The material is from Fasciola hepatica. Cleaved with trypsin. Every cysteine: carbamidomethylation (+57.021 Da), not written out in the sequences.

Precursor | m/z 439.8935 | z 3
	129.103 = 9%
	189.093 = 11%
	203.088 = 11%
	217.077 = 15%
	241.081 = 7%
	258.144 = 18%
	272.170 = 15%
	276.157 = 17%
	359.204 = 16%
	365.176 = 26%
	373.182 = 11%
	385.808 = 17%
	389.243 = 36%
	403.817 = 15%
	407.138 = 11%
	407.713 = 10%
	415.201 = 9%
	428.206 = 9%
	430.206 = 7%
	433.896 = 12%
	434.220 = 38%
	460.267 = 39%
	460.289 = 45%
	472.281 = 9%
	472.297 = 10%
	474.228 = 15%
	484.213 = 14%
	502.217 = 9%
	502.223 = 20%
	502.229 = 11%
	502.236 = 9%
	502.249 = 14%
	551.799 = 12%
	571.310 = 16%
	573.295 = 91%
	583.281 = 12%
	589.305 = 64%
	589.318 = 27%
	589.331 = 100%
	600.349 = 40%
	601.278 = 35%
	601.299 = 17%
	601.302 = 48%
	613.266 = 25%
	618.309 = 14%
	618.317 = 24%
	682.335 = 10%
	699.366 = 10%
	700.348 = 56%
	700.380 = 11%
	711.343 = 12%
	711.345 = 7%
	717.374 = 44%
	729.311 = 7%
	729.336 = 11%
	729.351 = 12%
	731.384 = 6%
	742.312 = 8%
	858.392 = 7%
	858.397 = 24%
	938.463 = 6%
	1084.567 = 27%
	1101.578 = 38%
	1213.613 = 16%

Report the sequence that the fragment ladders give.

The precursor has m/z 439.8935 and charge 3+, which gives a neutral mass of 1316.659 Da.

Take water plus a proton (19.018) as the start and read the y series from the C-terminus:
y2 276.157: +257.139 = a gap (could be E + K, or R + T, in either order)
y3 389.243: +113.086 = L/I
y5 589.318: +200.075 = a gap (could be A + E, in either order)
y6 717.374: +128.056 = Q
y 1101.578: +384.204 = an open gap
Gap between the last y ion and the whole peptide (MH+): 216.09 = a gap (could be D + T, or E + S, in either order)

b fragments, read from the N-terminus, starting with one proton (1.007):
b 373.182: +372.175 = perhaps W + W
b 502.223: +129.041 = E
b 601.299: +99.076 = V
b 729.351: +128.052 = Q
b 858.397: +129.046 = E

Between the cleavages of b 373.182 and y 1101.578, by the precursor mass: 156.09 = R
Between the cleavages of b 858.397 and y 389.243, by the precursor mass: 71.03 = A

Together the steps give [216.09 Da]REVQEAL[257.139 Da], with each open stretch written as its mass. L is written for L/I.

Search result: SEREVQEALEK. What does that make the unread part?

SE accounts for the 216.09 gap (calc. 216.075).
EK accounts for the 257.139 gap (calc. 257.138).
Calculated mass 1316.657 Da; observed 1316.659 Da.

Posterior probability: 0.98
Fragment ions:
- 129.103: y1-H2O
- 258.144: y2-H2O
- 276.157: y2
- 365.176: b6^2
- 373.182: b3
- 389.243: y3
- 433.896: precursor-H2O^3
- 434.220: precursor-NH3^3
- 474.228: a4
- 484.213: b4-H2O
- 502.223: b4
- 571.310: y5-H2O
- 573.295: a5
- 583.281: b5-H2O
- 589.318: y5
- 601.299: b5
- 699.366: y6-H2O
- 700.348: y6-NH3
- 711.343: b6-H2O
- 717.374: y6
- 729.351: b6
- 858.397: b7
- 1084.567: y9-NH3
- 1101.578: y9
- 1213.613: y10-NH3